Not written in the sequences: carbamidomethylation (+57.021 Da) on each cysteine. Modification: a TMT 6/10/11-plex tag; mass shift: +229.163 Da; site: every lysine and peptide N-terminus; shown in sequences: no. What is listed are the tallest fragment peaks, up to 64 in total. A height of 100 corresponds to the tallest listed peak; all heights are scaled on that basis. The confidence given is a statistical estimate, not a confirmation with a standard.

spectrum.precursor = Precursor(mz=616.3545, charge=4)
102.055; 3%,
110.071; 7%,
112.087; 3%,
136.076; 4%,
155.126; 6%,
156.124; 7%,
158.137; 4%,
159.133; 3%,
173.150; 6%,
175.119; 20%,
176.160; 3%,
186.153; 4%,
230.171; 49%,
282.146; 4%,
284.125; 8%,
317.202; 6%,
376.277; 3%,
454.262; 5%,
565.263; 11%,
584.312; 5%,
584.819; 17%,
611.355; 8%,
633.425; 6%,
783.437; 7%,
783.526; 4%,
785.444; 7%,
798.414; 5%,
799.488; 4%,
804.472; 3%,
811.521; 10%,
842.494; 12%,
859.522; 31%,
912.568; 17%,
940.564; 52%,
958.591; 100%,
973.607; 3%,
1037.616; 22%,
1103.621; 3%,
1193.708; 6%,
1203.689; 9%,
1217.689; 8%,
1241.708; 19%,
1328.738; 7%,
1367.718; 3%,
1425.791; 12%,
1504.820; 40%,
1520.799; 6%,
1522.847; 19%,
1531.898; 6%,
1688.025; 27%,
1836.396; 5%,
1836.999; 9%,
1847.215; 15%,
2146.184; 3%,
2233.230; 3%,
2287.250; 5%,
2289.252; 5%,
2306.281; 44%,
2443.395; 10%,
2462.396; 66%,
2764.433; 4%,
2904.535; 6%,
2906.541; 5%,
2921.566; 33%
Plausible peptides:
  SHKEPPSPADVPEKTR | 0.99
Mass error: -0.4 ppm
Explained intensity: 65%
Cleavages seen: 11 of 15
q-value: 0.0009
Organism: Homo sapiens
Stretches of unproven order: P8-D10, P12-E13, K14-T15
Fragment annotation: 102.055 -> immonium E; 110.071 -> immonium H; 112.087 -> immonium R-NH3; 175.119 -> y1; 230.171 -> cleaved tag; 282.146 -> internal PPS; 284.125 -> internal PAD; 317.202 -> b1; 454.262 -> b2; 565.263 -> internal PPSPAD; 611.355 -> b7++; 633.425 -> y3; 783.526 -> a3; 811.521 -> b3; 842.494 -> y5-NH3; 859.522 -> y5; 912.568 -> a4; 940.564 -> b4; 958.591 -> y6; 1037.616 -> b5; 1203.689 -> b7-H2O; 1241.708 -> y9; 1328.738 -> y10; 1425.791 -> y11; 1504.820 -> b10; 1522.847 -> y12; 2462.396 -> p

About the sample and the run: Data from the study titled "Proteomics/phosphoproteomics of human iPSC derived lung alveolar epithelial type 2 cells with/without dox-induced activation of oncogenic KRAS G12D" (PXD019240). The sample derives from Homo sapiens. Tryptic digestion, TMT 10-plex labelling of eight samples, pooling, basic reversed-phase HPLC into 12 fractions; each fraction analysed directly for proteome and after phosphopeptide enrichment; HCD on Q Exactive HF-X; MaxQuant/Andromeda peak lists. Cleavage enzyme: trypsin. Run on Q Exactive HF-X. Processing: isotope clusters collapsed and converted to charge 1; other peaks left as measured.